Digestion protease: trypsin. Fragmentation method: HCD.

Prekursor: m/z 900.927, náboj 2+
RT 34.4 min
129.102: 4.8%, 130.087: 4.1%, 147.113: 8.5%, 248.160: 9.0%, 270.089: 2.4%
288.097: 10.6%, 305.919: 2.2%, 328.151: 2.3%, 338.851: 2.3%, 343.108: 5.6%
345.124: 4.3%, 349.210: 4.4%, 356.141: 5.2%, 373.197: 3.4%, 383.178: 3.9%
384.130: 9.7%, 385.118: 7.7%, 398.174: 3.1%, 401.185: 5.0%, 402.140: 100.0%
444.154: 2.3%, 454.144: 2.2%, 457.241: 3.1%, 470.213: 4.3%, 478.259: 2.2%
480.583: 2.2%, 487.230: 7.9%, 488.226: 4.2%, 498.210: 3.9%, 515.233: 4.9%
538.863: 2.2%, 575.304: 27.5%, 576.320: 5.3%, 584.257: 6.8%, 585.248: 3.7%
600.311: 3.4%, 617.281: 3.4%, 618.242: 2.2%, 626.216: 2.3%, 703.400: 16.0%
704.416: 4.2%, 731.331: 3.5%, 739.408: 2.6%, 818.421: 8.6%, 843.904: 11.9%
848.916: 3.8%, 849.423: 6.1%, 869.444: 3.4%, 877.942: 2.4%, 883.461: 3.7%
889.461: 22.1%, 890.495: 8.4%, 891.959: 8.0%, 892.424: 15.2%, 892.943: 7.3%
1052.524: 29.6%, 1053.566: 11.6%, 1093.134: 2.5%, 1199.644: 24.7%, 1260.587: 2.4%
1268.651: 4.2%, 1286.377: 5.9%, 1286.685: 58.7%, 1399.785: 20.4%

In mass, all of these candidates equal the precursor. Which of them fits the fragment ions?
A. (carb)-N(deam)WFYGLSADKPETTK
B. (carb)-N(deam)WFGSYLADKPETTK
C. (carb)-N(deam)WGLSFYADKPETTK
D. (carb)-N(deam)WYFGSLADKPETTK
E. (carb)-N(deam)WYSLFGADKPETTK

C

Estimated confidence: secure
Fragment matches: 129.102 (y1-18), 130.087 (y1-17), 147.113 (y1), 248.160 (y2), 328.151 (int PET), 345.124 (b2), 349.210 (y3), 384.130 (b3-18), 385.118 (b3-17), 398.174 (int SFY), 402.140 (b3), 478.259 (y4), 487.230 (a4), 515.233 (b4), 575.304 (y5), 584.257 (b5-18), 600.311 (y10^2), 703.400 (y6), 818.421 (y7), 889.461 (y8), 892.424 (precursor-17^2), 1052.524 (y9)